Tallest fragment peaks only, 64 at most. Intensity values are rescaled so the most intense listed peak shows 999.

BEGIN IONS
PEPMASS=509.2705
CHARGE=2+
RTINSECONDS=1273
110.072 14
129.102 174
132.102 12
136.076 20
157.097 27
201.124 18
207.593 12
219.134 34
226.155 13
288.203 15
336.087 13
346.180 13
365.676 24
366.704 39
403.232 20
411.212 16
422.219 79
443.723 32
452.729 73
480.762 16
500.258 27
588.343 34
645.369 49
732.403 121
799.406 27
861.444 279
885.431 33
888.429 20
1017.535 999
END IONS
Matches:
* GVESGGKDRL 99%
Elemental formula: C41H72N14O16
Calculated mass: 1016.5251 Da
Backbone bonds with an ion: 8 of 9
Protein: FERM domain-containing protein 6 (FRMD6, Q96NE9)
Location: 437-446
Protein's organism: Homo sapiens
Neutral mass: 1016.526 Da
Ions assigned: 132.102 (y1) | 288.203 (y2) | 403.232 (y3) | 588.343 (y5) | 645.369 (y6) | 732.403 (y7) | 366.704 (y7²⁺) | 861.444 (y8) | 480.762 (y9²⁺) | 157.097 (b2) | 365.676 (b8²⁺) | 443.723 (b9²⁺) | 422.219 (y8-H2O²⁺) | 129.102 (a2) | 500.258 (parent-H2O²⁺) | 1017.535 (parent)

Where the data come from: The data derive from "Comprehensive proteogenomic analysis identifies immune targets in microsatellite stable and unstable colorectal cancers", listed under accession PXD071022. Species of origin: Homo sapiens. No protease was added before measurement. The spectra were recorded on Orbitrap Ascend.